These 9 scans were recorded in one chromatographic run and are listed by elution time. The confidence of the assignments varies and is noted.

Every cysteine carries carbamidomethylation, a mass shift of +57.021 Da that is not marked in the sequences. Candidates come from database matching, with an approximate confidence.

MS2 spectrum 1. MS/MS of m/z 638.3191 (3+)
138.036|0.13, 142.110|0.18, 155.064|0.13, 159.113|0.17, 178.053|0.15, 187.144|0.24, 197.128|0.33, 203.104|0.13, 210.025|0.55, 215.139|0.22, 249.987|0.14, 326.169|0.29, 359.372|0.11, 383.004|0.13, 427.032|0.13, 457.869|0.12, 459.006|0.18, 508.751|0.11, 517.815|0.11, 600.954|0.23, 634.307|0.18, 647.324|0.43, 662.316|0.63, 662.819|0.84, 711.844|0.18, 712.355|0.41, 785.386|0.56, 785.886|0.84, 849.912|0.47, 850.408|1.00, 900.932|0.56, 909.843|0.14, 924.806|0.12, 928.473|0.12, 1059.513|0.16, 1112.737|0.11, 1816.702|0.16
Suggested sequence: LTEFVGHNPRN[Deamidated]GTQWR
Confidence: 0.90
Molecular formula: C84H125N27O25; Calculated monoisotopic mass: 1911.9340 Da; Matched intensity: 47%
Peak identities: 187.144 -> a(2), 197.128 -> b(2)-H2O, 215.139 -> b(2), 326.169 -> b(3)-H2O, 647.324 -> y(5), 662.316 -> b(12)²⁺, 662.819 -> b(12)²⁺+i, 711.844 -> y(12)²⁺, 785.386 -> y(13)²⁺, 785.886 -> y(13)²⁺+i, 849.912 -> y(14)²⁺

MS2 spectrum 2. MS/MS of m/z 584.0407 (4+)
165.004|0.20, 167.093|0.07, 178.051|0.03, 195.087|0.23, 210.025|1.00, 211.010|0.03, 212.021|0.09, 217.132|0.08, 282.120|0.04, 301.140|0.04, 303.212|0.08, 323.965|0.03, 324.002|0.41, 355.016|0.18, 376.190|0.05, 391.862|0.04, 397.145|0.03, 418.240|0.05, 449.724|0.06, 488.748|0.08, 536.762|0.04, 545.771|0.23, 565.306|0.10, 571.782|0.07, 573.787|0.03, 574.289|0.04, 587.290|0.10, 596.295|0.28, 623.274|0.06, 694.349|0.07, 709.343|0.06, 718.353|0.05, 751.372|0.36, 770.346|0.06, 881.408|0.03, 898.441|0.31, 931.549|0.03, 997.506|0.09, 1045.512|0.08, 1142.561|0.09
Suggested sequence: GHSN[Deamidated]GRVPGLNTPFFGEFDRK
Confidence: 0.90
Molecular formula: C104H153N31O31; Calculated monoisotopic mass: 2332.1349 Da; Matched intensity: 51%
Peak identities: 167.093 -> a(2), 195.087 -> b(2), 282.120 -> b(3), 303.212 -> y(2), 376.190 -> y(6)²⁺, 397.145 -> b(4), 418.240 -> y(3), 449.724 -> y(7)²⁺, 488.748 -> b(10)²⁺, 536.762 -> b(11)-H2O²⁺, 545.771 -> b(11)²⁺, 565.306 -> y(4), 571.782 -> y(9)²⁺, 587.290 -> b(12)-H2O²⁺, 596.295 -> b(12)²⁺, 694.349 -> y(5), 709.343 -> b(7), 718.353 -> b(14)²⁺, 751.372 -> y(6), 881.408 -> y(7)-NH3, 898.441 -> y(7), 1045.512 -> y(8), 1142.561 -> y(9)

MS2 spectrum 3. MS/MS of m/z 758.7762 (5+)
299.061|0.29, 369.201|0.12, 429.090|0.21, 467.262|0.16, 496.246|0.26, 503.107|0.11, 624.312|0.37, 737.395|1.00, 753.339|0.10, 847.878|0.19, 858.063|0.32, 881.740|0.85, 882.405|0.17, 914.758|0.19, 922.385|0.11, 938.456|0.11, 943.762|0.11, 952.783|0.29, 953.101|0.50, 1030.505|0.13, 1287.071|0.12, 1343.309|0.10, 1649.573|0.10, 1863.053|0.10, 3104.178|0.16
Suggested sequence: STMTMRN[Deamidated]GKPMDTELLSNPSHLEAVNPVLQGYTR as its M+1 isotope
Confidence: 0.60
Peak identities: 369.201 -> y(6)²⁺, 467.262 -> y(8)²⁺, 496.246 -> y(4), 624.312 -> y(5), 737.395 -> y(6), 847.878 -> b(15)²⁺, 858.063 -> b(23)³⁺, 881.740 -> b(24)³⁺, 914.758 -> b(25)³⁺, 952.783 -> b(26)³⁺

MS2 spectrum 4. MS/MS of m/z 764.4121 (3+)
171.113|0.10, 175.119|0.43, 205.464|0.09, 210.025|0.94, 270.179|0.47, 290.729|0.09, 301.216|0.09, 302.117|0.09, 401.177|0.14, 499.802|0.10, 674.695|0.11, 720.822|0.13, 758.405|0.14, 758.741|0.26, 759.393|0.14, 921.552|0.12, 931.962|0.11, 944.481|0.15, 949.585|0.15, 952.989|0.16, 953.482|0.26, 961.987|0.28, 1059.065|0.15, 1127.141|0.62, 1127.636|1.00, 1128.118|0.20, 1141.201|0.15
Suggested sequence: GLVVPVLRDVQKADFAQIER with a calcium ion in place of two protons (+37.947 Da) (unlocalised)
Confidence: 0.40
Peak identities: 171.113 -> b(2), 175.119 -> y(1), 270.179 -> b(3), 401.177 -> y(6)²⁺, 720.822 -> y(12)-NH3²⁺, 758.405 -> precursor-H2O³⁺, 758.741 -> precursor-NH3³⁺, 949.585 -> b(9), 952.989 -> y(16)-H2O²⁺, 953.482 -> y(16)-NH3²⁺, 961.987 -> y(16)²⁺, 1059.065 -> b(19)²⁺

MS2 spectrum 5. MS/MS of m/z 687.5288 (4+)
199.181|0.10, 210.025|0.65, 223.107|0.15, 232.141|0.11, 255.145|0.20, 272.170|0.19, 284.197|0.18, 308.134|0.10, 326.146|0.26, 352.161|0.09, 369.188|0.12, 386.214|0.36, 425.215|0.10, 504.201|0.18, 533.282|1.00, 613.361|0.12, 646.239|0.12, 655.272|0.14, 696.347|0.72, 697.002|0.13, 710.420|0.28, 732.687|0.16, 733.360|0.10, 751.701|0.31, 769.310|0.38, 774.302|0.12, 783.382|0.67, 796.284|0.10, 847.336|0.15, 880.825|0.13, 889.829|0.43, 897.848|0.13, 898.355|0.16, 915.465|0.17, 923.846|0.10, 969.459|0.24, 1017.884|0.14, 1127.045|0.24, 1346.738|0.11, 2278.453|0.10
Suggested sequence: STHVDDNPSTFSSYSDWSYFNPR plus a calcium ion in place of two protons (+37.947 Da), site not determined
Confidence: 0.90
Peak identities: 255.145 -> y(2)-NH3, 272.170 -> y(2), 308.134 -> b(3)-H2O, 326.146 -> b(3), 352.161 -> int HVD, 369.188 -> y(3)-NH3, 386.214 -> y(3), 425.215 -> b(4), 533.282 -> y(4), 655.272 -> b(6), 696.347 -> y(5), 769.310 -> b(7), 783.382 -> y(6), 847.336 -> y(13)²⁺, 880.825 -> b(16)-H2O²⁺, 889.829 -> b(16)²⁺, 897.848 -> y(14)²⁺, 898.355 -> y(14)²⁺+i, 969.459 -> y(7), 1017.884 -> b(18)-NH3²⁺

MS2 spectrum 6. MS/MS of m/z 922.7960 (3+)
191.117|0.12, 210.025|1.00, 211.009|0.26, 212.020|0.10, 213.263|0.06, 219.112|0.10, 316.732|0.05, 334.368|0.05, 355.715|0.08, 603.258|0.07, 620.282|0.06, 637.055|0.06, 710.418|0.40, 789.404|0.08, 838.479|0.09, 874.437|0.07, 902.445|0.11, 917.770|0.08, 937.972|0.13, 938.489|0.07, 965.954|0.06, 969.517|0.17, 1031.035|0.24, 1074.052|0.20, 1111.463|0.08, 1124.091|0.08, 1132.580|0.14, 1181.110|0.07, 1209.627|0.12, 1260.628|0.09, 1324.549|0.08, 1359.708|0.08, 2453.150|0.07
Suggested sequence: AFMGNVSGKAPEPVVQYMQPPEVLR, carrying a sodium ion in place of a proton (+21.982 Da) at an undetermined site
Confidence: 0.40
Peak identities: 191.117 -> a(2), 219.112 -> b(2), 355.715 -> y(6)²⁺, 603.258 -> b(6)-NH3, 620.282 -> b(6), 710.418 -> y(6), 838.479 -> y(7), 874.437 -> b(9)-H2O, 902.445 -> y(15)²⁺, 937.972 -> y(16)²⁺, 969.517 -> y(8), 1074.052 -> y(19)²⁺, 1132.580 -> y(9), 1260.628 -> y(10), 1359.708 -> y(11)

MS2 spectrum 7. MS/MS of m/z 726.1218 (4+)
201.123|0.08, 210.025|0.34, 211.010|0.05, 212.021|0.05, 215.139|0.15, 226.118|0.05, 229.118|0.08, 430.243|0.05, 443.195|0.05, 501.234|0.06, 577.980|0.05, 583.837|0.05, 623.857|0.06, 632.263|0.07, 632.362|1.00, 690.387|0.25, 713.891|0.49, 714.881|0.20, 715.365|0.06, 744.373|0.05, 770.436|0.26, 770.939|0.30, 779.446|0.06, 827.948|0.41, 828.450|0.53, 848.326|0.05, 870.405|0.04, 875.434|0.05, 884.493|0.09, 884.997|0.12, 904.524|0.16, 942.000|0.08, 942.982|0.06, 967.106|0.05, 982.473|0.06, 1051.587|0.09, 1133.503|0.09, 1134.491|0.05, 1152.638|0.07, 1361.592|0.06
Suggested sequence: TLASLNDDSTDIDLYPQELPRIPASR as its M+1 isotope
Confidence: 0.90
Molecular formula: C125H202N34O45; Calculated monoisotopic mass: 2899.4563 Da; Matched intensity: 69%
Peak identities: 201.123 -> int SL, 215.139 -> b(2), 226.118 -> int PQ, 229.118 -> int DI, 430.243 -> y(4), 583.837 -> y(10)²⁺, 623.857 -> y(11)-NH3²⁺, 632.362 -> y(11)²⁺, 713.891 -> y(12)²⁺, 715.365 -> b(7), 770.436 -> y(13)²⁺, 770.939 -> y(13)²⁺+i, 779.446 -> y(7)-NH3, 827.948 -> y(14)²⁺, 828.450 -> y(14)²⁺+i, 884.493 -> y(15)²⁺, 884.997 -> y(15)²⁺+i, 942.000 -> y(16)²⁺, 1133.503 -> b(11), 1361.592 -> b(13)

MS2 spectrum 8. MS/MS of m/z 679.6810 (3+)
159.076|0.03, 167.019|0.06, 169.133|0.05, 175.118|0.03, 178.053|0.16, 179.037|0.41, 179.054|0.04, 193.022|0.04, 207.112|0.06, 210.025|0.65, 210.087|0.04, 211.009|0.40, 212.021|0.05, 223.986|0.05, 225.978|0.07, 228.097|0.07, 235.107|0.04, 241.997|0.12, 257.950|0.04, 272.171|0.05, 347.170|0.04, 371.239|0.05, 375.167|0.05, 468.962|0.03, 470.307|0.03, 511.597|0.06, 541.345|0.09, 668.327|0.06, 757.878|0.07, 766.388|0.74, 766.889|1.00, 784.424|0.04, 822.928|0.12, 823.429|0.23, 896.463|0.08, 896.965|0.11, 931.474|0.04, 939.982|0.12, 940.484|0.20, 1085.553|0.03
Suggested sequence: GTSFLPVIDTAENEAVVPR with a sodium ion in place of a proton (+21.982 Da); the site is not settled
Confidence: 0.90
Peak identities: 159.076 -> b(2), 175.118 -> y(1), 228.097 -> b(3)-H2O, 272.171 -> y(2), 371.239 -> y(3), 375.167 -> b(4)-H2O, 470.307 -> y(4), 541.345 -> y(5), 668.327 -> y(12)²⁺, 757.878 -> y(14)-NH3²⁺, 766.388 -> y(14)²⁺, 766.889 -> y(14)²⁺+i, 784.424 -> y(7), 822.928 -> y(15)²⁺, 823.429 -> y(15)²⁺+i, 896.463 -> y(16)²⁺, 896.965 -> y(16)²⁺+i, 931.474 -> y(17)-NH3²⁺, 939.982 -> y(17)²⁺, 940.484 -> y(17)²⁺+i, 1085.553 -> y(10)

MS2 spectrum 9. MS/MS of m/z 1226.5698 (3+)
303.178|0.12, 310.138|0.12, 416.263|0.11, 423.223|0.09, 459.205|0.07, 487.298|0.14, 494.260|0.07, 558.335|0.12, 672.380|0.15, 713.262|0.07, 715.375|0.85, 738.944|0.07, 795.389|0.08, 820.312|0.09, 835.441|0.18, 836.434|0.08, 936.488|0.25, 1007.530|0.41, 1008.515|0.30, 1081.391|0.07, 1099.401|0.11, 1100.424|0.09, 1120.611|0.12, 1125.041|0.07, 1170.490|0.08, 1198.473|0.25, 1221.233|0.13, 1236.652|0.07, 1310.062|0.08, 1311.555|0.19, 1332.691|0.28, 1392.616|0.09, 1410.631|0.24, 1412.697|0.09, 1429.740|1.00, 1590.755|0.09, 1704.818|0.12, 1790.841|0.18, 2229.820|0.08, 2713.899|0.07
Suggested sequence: CKYYDEAGEVLVNMNVSNCPPDIATYNAALQR as its M+2 isotope
Confidence: 0.85
Molecular formula: C157H243N43O53S3; Calculated monoisotopic mass: 3674.6804 Da; Matched intensity: 76%
Peak identities: 303.178 -> y(2), 310.138 -> int PPD, 416.263 -> y(3), 423.223 -> int PPDI, 459.205 -> int VNMN, 487.298 -> y(4), 494.260 -> int PPDIA, 558.335 -> y(5), 672.380 -> y(6), 713.262 -> b(5)-NH3, 715.375 -> y(13)²⁺, 795.389 -> y(14)²⁺, 835.441 -> y(7), 936.488 -> y(8), 1007.530 -> y(9), 1099.401 -> b(9)-NH3, 1120.611 -> y(10), 1198.473 -> b(10)-NH3, 1311.555 -> b(11)-NH3, 1332.691 -> y(12), 1410.631 -> b(12)-NH3, 1429.740 -> y(13), 1790.841 -> y(16)

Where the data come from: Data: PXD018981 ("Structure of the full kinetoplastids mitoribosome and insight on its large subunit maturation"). Species in the dataset: Leishmania tarentolae and Trypanosoma cruzi cruzi. Cryo-EM study of mitoribosomes purified from the kinetoplastid parasites Leishmania tarentolae and Trypanosoma cruzi. Proteomics of the purified mitoribosome samples identifies their protein composition. The two species are analysed separately, without a treatment comparison. The proteins were cleaved with trypsin. Instrument for these spectra: Q Exactive.